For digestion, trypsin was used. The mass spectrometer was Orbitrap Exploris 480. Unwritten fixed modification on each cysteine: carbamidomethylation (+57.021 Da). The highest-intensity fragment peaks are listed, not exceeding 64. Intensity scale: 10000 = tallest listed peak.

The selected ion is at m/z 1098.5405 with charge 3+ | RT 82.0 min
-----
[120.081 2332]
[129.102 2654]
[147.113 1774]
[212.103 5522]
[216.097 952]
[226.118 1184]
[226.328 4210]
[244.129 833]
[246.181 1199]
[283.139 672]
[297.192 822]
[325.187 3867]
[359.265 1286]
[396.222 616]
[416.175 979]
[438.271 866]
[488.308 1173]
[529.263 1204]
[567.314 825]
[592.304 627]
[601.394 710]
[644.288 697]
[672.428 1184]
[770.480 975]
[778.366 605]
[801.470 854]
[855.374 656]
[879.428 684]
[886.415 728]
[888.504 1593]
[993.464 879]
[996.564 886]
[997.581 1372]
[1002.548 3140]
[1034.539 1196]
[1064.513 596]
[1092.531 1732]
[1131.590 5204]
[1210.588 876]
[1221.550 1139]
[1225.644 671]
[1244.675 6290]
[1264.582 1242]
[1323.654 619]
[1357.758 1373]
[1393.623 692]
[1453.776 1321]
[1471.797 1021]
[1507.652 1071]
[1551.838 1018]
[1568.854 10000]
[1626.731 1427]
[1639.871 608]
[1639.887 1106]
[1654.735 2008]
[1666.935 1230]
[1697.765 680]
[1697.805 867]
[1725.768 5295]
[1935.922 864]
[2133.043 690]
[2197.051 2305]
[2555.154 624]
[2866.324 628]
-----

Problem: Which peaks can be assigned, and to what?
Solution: 147.113 is y1 +K, 246.181 is y2 +V, 359.265 is y3 +L, 488.308 is y4 +E, 601.394 is y5 +L, 672.428 is y6 +A, 801.470 is y7 +E, 888.504 is y8 +S, 1002.548 is y9 +N, 1131.590 is y10 +E, 1244.675 is y11 +L, 1357.758 is y12 +I, 1471.797 is y13 +N, 1568.854 is y14 +P, 1639.887 is y15 +A, 244.129 is b2 +DK, 592.304 is b5 +YGK, 778.366 is b7 +DA, 879.428 is b8 +T, 993.464 is b9 +N, 1092.531 is b10 +V, 1264.582 is b12 +GD, 1393.623 is b13 +E, 1654.735 is b16 +GGF, 1725.768 is b17 +A, 129.102 is y1-H2O, 1551.838 is y14-NH3, 226.118 is b2-H2O, 1626.731 is a16, 212.103 is internal-PN, 216.097 is internal-TN, 283.139 is internal-APN, 325.187 is internal-PNI, 396.222 is internal-APNI, 438.271 is internal-PNIL, 567.314 is internal-PNILE, 120.081 is immonium F

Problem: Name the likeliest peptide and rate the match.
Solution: DKYGKDATNVGDEGGFAPNILENSEALELVK (99%)

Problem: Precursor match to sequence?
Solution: A theoretical m/z of 1098.5439 puts the error at -3.1 ppm.

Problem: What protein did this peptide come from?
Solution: Gamma-enolase (Eno2, P07323), residues 198 to 228.

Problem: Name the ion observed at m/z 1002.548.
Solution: The ion y9 gives the peak at m/z 1002.548; it corresponds to the last 9 residues (NSEALELVK), charge 1+.